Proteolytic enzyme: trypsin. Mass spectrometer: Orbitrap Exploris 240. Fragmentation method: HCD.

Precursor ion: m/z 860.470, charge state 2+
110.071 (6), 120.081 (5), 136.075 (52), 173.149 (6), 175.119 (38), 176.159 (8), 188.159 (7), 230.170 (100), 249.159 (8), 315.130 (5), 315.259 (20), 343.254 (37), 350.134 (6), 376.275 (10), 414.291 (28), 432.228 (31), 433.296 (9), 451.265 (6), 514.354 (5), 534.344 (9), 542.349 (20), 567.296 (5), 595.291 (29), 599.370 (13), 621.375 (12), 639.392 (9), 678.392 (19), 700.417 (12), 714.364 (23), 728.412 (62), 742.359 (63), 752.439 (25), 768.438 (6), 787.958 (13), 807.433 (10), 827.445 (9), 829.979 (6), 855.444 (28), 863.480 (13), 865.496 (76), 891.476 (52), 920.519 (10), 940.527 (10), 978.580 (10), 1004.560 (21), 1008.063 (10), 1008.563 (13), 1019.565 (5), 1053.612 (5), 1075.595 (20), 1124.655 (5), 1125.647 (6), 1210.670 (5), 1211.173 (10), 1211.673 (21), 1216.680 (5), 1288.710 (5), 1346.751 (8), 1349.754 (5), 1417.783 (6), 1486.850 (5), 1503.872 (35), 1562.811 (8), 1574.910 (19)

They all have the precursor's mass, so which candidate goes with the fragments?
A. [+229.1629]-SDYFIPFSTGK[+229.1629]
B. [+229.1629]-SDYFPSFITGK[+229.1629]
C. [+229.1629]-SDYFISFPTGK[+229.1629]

Chosen: A ([+229.1629]-SDYFIPFSTGK[+229.1629]). How many b and y ions match? 13 for A, 9 for B and 11 for C.

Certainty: 99%
Matched peaks: 230.170 -> whole tag; 865.496 -> y6; 742.359 -> b4; 136.075 -> imm(Y); 432.228 -> b2; 595.291 -> b3; 855.444 -> b5; 714.364 -> a4; 621.375 -> y4; 376.275 -> y1; 978.580 -> y7; 433.296 -> y2; 827.445 -> a5; 534.344 -> y3; 1125.647 -> y8; 768.438 -> y5; 1288.710 -> y9; 567.296 -> a3; 120.081 -> imm(F)
Looks chimeric with: [+229.1629]-LAQGEYIAPEK[+229.1629]IENIYLR [z=3] - 175.119 -> y1; 414.291 -> b2; 451.265 -> y3; 542.349 -> b3; 599.370 -> b4; 678.392 -> y5; 728.412 -> b5; 807.433 -> y6; 891.476 -> b6; 920.519 -> y7; 1004.560 -> b7; 1075.595 -> b8; 1503.872 -> y10; 1574.910 -> y11